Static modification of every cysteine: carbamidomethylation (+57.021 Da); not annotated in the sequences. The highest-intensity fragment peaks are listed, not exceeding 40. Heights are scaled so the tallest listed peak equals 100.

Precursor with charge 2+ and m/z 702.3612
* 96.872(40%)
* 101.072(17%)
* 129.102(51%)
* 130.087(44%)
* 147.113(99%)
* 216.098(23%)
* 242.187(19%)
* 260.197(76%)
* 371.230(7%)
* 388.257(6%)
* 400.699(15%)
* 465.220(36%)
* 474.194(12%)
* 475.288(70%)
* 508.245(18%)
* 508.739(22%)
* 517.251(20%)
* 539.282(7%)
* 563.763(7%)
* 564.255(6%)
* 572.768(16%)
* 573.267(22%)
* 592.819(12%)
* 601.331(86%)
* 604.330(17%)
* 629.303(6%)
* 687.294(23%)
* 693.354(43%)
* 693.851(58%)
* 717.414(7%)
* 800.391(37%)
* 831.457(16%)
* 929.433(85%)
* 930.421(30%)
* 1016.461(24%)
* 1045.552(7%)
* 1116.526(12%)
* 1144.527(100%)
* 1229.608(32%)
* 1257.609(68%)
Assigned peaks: 147.113 -> y1+, 260.197 -> y2+, 388.257 -> y3+, 475.288 -> y4+, 604.330 -> y5+, 717.414 -> y6+, 831.457 -> y7+, 1045.552 -> y9+, 601.331 -> y10++, 474.194 -> b4+, 573.267 -> b5+, 800.391 -> b7+, 400.699 -> b7++, 929.433 -> b8+, 465.220 -> b8++, 1016.461 -> b9+, 508.739 -> b9++, 1144.527 -> b10+, 572.768 -> b10++, 1257.609 -> b11+, 629.303 -> b11++, 129.102 -> y1-H2O+, 130.087 -> y1-NH3+, 242.187 -> y2-H2O+, 371.230 -> y3-NH3+, 592.819 -> y10-NH3++, 563.763 -> b10-H2O++, 564.255 -> b10-NH3++, 1116.526 -> a10+, 1229.608 -> a11+, 693.354 -> parent-H2O++, 693.851 -> parent-NH3++, 216.098 -> SQ internal, 101.072 -> immonium Q
Top hit: SDRDVNLESQLK (secure)
Modified residues: none
Calculated mass: 1402.7052 Da
Intensity explained: 89%
Observed mass: 1402.708 Da

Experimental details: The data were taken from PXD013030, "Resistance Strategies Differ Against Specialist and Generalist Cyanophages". The sample: organism: Synechococcus; treatment: cyanophage infection. Proteins were cut into peptides with trypsin. The fragmentation method was HCD, and the measurements were made on Q Exactive.